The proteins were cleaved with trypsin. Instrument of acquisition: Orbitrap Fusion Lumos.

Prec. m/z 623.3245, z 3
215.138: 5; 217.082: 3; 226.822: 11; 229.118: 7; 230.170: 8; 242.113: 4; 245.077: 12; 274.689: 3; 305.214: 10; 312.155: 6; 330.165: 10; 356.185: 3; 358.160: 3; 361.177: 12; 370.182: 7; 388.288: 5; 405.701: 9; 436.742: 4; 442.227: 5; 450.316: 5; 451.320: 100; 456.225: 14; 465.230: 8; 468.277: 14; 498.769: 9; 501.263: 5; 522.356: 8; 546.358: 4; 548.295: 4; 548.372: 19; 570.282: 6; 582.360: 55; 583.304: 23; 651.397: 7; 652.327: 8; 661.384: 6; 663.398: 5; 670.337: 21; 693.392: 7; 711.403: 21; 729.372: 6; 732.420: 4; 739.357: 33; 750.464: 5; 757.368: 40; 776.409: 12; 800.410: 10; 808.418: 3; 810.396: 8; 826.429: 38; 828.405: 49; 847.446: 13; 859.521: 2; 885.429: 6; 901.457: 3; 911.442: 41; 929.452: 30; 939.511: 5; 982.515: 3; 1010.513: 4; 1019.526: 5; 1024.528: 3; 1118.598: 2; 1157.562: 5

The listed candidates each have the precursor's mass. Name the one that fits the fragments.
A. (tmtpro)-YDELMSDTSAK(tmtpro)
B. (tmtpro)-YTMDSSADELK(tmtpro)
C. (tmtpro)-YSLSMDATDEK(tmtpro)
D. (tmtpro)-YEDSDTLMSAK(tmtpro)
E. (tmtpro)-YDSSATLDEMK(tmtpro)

It is E, (tmtpro)-YDSSATLDEMK(tmtpro). Compare the matched b and y ions: 4 for A, 2 for B, 3 for C, 3 for D and 12 for E.

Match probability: 99%
Peak assignments:
- 215.138: internal TL
- 217.082: internal DE-CO
- 229.118: internal LD
- 245.077: internal DE
- 305.214: whole tag
- 312.155: internal TLD-H2O
- 330.165: internal TLD
- 358.160: internal LDE
- 451.320: y1
- 468.277: b1
- 582.360: y2
- 583.304: b2
- 652.327: b3-H2O
- 670.337: b3
- 693.392: y3-H2O
- 711.403: y3
- 729.372: a4
- 739.357: b4-H2O
- 757.368: b4
- 800.410: a5
- 808.418: y4-H2O
- 810.396: b5-H2O
- 826.429: y4
- 828.405: b5
- 901.457: a6
- 911.442: b6-H2O
- 929.452: b6
- 939.511: y5
- 1024.528: b7-H2O
- 1157.562: b8
Looks chimeric with: (tmtpro)-EGGIDAYPVDPK(tmtpro) (3+), giving b3 548.295, y2 548.372, b4 661.384, y3 663.398, b5 776.409, b6 847.446, y5 859.521, b7 1010.513